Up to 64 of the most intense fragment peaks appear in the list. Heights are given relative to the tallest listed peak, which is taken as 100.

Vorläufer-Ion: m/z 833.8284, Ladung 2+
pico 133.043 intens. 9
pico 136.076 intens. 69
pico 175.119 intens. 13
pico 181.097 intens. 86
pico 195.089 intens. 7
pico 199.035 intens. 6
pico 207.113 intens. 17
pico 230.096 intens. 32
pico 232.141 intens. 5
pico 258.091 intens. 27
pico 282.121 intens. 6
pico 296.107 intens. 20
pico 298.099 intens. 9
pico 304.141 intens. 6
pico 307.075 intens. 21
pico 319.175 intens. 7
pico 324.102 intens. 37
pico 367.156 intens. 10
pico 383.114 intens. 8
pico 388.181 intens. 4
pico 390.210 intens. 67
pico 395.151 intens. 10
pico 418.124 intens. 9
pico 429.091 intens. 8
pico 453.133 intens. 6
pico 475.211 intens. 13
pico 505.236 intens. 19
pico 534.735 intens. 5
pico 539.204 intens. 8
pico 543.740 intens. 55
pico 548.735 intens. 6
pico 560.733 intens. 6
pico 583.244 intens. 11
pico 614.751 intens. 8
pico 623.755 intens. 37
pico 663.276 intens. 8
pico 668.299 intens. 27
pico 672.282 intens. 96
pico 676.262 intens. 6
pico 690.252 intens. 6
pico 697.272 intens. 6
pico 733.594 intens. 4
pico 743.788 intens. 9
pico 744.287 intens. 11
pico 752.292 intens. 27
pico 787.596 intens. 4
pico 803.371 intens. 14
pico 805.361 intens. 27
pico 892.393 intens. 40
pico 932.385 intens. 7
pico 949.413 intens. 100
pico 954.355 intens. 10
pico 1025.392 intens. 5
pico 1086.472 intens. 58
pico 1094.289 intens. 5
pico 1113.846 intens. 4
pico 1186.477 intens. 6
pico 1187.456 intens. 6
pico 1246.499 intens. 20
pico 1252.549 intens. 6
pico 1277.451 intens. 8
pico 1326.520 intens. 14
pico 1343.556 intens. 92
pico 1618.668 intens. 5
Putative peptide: YC[Carbamidomethyl]PC[Carbamidomethyl]HGSHYDASGR (confident, 99%)
Calculated mass: 1665.6413 Da
Cleavages seen: 13 of 13
Order not fixed by the main ion series: none
Ions assigned:
imm(C(cam)): 133.04
imm(Y): 136.08
y1: 175.12
internal HG: 195.09
internal C[Carbamidomethyl]P-28: 230.10
y2: 232.14
internal C[Carbamidomethyl]P: 258.09
internal HGS: 282.12
a2: 296.11
internal C[Carbamidomethyl]H: 298.10
y3: 319.18
b2: 324.10
y4: 390.21
internal PC[Carbamidomethyl]H: 395.15
internal C[Carbamidomethyl]PC[Carbamidomethyl]: 418.12
y9(2+): 475.21
y5: 505.24
y10-18(2+): 534.74
internal PC[Carbamidomethyl]HGS: 539.20
y10(2+): 543.74
y11-18(2+): 614.75
y11(2+): 623.76
y12-18(2+): 663.28
y6: 668.30
y12(2+): 672.28
internal PC[Carbamidomethyl]HGSH: 676.26
y13-17(2+): 743.79
y13-17(2+) iso1: 744.29
y13(2+): 752.29
y7: 805.36
y8: 892.39
y9-17: 932.39
y9: 949.41
y10: 1086.47
y11: 1246.50
b10: 1277.45
y12-17: 1326.52
y12: 1343.56

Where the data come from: The biological material was derived from Homo sapiens. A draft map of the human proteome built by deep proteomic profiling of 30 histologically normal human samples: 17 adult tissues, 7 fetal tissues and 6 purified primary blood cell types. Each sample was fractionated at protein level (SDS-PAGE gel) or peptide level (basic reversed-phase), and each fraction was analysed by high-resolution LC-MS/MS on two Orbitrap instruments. Which fragmentation method? HCD.